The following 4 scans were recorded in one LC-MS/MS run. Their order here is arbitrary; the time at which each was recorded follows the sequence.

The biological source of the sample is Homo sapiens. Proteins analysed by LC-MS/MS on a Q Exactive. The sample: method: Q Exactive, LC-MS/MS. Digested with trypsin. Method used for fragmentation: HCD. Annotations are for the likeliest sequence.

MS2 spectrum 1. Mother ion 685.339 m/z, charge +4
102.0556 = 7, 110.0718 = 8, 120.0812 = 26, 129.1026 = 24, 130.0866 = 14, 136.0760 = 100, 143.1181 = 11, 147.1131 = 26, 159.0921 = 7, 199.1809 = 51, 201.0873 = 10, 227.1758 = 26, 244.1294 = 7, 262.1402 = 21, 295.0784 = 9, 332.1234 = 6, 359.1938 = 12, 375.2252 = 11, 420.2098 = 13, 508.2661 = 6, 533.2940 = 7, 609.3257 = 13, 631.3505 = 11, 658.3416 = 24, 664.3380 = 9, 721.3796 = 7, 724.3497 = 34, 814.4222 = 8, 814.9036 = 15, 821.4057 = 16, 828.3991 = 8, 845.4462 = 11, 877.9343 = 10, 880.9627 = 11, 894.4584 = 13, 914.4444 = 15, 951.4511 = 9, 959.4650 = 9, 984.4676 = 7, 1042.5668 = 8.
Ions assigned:
y_1	147.1131
y_2	262.1402
y_3	375.2252
y_5	609.3257
y_6	724.3497
y_8	894.4584
y_15 2+	828.3991
y_16 2+	877.9343
y_17 2+	959.4650
b_2	244.1294
b_6	658.3416
b_7	821.4057
b_8	984.4676
b_14 2+	814.9036
b_17 2+	951.4511
y_1-H2O	129.1026
y_1-NH3	130.0866
immonium F	120.0812
immonium Y	136.0760
Matches:
1) KDDVSIYYVSRTSNTDGIDSFLDK (99%)
Eluted at 144.5 min

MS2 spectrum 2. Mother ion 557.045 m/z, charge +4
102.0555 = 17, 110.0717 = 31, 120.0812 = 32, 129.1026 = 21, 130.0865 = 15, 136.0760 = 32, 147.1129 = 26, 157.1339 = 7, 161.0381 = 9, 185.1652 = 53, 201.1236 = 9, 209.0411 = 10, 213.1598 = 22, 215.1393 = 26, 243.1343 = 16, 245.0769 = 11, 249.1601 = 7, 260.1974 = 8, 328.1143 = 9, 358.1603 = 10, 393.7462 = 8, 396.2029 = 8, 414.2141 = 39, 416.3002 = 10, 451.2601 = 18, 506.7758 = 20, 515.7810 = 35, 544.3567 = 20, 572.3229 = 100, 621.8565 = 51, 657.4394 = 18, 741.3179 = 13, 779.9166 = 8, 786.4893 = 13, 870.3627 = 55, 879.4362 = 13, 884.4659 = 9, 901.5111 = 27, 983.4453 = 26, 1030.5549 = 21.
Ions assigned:
y_1	147.1129
y_2	260.1974
y_3	416.3002
y_4	544.3567
y_5	657.4394
y_6	786.4893
y_6 2+	393.7462
y_7	901.5111
y_7 2+	451.2601
y_8	1030.5549
y_8 2+	515.7810
y_9 2+	572.3229
y_10 2+	621.8565
b_3	414.2141
b_6	741.3179
b_7	870.3627
b_8	983.4453
y_1-H2O	129.1026
y_1-NH3	130.0865
y_8-H2O 2+	506.7758
b_3-H2O	396.2029
a_2	249.1601
internal LV-CO	185.1652
internal LV	213.1598
internal EL-CO	215.1393
internal EL	243.1343
internal DE	245.0769
internal PDD	328.1143
internal DEL	358.1603
immonium E	102.0555
immonium H	110.0717
immonium Y	136.0760
Matches:
1) YIHPDDELVLEDELQRIK (99%)
Eluted at 148.4 min

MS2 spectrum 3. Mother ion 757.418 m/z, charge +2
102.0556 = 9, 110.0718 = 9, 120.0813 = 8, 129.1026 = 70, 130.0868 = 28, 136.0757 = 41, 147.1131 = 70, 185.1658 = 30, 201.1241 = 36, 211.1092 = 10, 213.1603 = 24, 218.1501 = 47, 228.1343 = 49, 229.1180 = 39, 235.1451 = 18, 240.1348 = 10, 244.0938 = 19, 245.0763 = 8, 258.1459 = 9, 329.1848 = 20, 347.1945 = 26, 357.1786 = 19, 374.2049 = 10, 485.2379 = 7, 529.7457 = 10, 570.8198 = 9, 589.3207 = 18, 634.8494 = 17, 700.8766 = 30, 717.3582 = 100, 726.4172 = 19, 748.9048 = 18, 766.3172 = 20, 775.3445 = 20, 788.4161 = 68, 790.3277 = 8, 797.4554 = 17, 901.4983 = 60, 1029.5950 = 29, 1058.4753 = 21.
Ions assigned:
y_1	147.1131
y_2	218.1501
y_3	347.1945
y_5	589.3207
y_7	788.4161
y_8	901.4983
y_9	1029.5950
y_12 2+	700.8766
b_2	228.1343
b_3	357.1786
b_4	485.2379
b_6	726.4172
b_7	797.4554
y_1-H2O	129.1026
y_1-NH3	130.0868
y_2-NH3	201.1241
y_10-NH3 2+	570.8198
y_11-H2O 2+	634.8494
b_2-NH3	211.1092
a_3	329.1848
p-NH3 2+	748.9048
internal NE	244.0938
immonium E	102.0556
Matches:
1) LNEQKLAQLEEAK (99%)
Eluted at 82.3 min

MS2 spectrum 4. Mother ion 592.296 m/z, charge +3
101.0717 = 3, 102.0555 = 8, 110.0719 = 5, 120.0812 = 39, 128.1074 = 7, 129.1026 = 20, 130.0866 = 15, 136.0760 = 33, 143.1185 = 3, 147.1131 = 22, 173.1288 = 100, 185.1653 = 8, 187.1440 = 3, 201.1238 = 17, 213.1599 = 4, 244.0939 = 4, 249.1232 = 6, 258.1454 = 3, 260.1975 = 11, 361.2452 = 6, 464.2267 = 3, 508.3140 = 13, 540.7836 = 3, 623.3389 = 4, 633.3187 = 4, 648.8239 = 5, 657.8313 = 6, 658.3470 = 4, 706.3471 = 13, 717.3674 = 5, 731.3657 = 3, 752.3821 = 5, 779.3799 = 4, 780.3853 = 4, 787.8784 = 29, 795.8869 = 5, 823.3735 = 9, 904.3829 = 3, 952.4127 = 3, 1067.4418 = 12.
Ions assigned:
y_1	147.1131
y_2	260.1975
y_3	361.2452
y_4	508.3140
y_5	623.3389
y_6	752.3821
y_12 2+	706.3471
y_13 2+	787.8784
b_2	201.1238
y_1-H2O	129.1026
y_1-NH3	130.0866
a_2	173.1288
internal FT	249.1232
internal YGSR	464.2267
immonium E	102.0555
immonium F	120.0812
immonium Y	136.0760
Matches:
1) SIYGSRFPDEN[+0.9840]FTLK (99%)
Eluted at 131.5 min